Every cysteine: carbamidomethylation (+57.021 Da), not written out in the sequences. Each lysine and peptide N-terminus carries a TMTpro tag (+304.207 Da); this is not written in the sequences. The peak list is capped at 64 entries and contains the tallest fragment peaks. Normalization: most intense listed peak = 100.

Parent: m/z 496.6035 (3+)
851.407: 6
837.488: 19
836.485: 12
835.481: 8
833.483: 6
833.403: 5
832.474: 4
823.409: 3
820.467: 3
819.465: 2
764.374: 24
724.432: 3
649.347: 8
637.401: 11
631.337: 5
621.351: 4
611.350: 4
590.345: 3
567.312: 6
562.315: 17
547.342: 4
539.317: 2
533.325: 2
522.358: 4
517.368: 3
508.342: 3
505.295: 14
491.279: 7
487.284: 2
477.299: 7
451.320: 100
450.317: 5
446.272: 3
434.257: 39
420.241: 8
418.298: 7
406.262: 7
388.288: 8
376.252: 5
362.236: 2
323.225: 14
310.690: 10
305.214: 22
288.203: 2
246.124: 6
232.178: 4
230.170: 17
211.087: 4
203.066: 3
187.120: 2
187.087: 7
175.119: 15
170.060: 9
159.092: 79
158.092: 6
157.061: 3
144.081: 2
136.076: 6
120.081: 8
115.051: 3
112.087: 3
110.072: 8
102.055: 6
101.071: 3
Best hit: EAGSDSWK, 0.99
Mods: only the fixed ones; Elemental formula: C53[13C]14H104N12[15N]4O21; Calculated monoisotopic mass: 1486.7913 Da; Error: -1.8 ppm; Intensity explained: 60%; Cleavages seen: 7 of 7; Precursor neutral mass: 1486.789 Da
Peak assignments:
ion	m/z
imm E	102.055
imm W	159.092
internal SD	203.066
cleaved tag	305.214
y2-NH3++	310.690
a1	406.262
b1	434.257
y1	451.320
a2	477.299
b2-H2O	487.284
b2	505.295
b3	562.315
a4	621.351
b4-H2O	631.337
y2	637.401
b4	649.347
y3	724.432
b5	764.374
a6	823.409
b6-H2O	833.403
b6	851.407

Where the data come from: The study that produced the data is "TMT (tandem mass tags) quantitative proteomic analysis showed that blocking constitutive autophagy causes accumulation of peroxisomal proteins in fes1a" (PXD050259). Organism of origin: Arabidopsis thaliana. Nine-day-old seedlings were lysed in SDT buffer, digested with trypsin by FASP, and 100 µg peptides per sample were TMT-labelled. The pooled peptides were fractionated and analysed by LC-MS/MS on a Q Exactive HF. The sample: material: seedlings; medium: MS solid medium. Proteolysis was carried out with trypsin. Fragmentation: HCD; instrument: Q Exactive HF.